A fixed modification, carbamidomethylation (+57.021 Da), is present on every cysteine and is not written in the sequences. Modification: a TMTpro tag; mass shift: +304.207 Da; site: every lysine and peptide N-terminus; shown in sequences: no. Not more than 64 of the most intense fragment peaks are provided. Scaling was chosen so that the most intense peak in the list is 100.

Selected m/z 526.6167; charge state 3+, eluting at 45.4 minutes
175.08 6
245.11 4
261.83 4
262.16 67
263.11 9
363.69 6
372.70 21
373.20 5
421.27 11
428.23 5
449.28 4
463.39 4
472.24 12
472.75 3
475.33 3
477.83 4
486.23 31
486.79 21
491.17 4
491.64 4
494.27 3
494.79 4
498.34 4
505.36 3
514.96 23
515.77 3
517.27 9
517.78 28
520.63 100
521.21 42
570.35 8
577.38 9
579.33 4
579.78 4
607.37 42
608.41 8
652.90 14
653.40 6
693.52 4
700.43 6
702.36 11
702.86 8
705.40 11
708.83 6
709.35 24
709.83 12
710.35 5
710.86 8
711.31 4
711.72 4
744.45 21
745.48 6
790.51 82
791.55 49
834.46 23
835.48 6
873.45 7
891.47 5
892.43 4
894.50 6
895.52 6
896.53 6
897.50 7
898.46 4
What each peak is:
175.08: y1 +R
421.27: y3 +FV
607.37: y5 +SV
744.45: y6 +H
372.70: y6(2+)
873.45: y7 +E
449.28: b2 +SG
577.38: b4 +AG
705.40: b5 +Q
834.46: b6 +E
486.23: b7(2+) +H
579.33: b9(2+) +SV
652.90: b10(2+) +F
702.36: b11(2+) +V
520.63: p-H2O(3+)
608.41: y5 iso1
745.48: y6 iso1
835.48: b6 iso1
Proposed peptide: SGAGQEHSVFVR
Probability: 99%
Modified residues: only the fixed ones; Matched intensity: 38%; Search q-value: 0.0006; Observed mass: 1576.828 Da; Cleavage: one end was not made by the enzyme; Residues whose order the peaks leave open: S1-G2, A3-G4, S8-V9

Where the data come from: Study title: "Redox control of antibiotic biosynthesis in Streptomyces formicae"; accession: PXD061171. Origin (species): Streptomyces formicae. Protease for the digest: trypsin. The spectra come from Orbitrap Eclipse, and fragmentation was by CID. MS2 resolution: low (0.5 m/z tolerance).